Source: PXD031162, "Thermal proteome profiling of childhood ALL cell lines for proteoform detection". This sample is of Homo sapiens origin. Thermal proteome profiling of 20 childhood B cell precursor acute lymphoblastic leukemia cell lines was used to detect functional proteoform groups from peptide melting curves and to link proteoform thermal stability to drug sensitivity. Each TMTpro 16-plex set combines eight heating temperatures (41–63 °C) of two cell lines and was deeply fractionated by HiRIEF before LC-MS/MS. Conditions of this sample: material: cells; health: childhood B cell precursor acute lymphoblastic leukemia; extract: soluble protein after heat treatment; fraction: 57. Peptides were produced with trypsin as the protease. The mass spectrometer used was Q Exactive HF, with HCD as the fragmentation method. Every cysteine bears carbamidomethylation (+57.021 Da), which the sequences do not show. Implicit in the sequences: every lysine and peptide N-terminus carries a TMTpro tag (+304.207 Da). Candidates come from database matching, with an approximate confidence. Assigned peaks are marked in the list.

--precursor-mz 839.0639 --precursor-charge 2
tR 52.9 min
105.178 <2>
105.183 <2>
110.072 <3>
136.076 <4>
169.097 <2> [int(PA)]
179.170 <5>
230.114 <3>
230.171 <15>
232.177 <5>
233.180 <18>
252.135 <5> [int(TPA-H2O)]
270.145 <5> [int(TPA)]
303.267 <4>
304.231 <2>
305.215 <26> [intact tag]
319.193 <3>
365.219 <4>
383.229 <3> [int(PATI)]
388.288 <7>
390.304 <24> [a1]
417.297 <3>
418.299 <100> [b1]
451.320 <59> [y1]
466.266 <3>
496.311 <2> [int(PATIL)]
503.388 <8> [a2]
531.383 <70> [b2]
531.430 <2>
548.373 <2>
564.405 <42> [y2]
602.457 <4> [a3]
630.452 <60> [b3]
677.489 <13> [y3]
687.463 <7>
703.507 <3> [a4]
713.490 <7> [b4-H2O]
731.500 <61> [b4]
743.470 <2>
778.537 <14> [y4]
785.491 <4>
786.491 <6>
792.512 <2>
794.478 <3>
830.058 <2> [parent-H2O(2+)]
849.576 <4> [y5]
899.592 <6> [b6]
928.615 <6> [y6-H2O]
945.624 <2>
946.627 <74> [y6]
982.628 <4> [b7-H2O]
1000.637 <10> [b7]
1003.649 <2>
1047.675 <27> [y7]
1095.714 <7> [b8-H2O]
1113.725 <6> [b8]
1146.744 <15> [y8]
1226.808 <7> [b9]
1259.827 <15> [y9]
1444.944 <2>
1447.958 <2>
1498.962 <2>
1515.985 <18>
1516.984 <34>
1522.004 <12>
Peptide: LIVTPATILK 0.99
Precursor mass error: +2.1 ppm
Bonds covered: 9 of 9
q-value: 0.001
From protein: Branched-chain-amino-acid aminotransferase, cytosolic (BCAT1, P54687)
Position in protein: 30-39
Protein's organism: Homo sapiens
Termini: one end was not made by the enzyme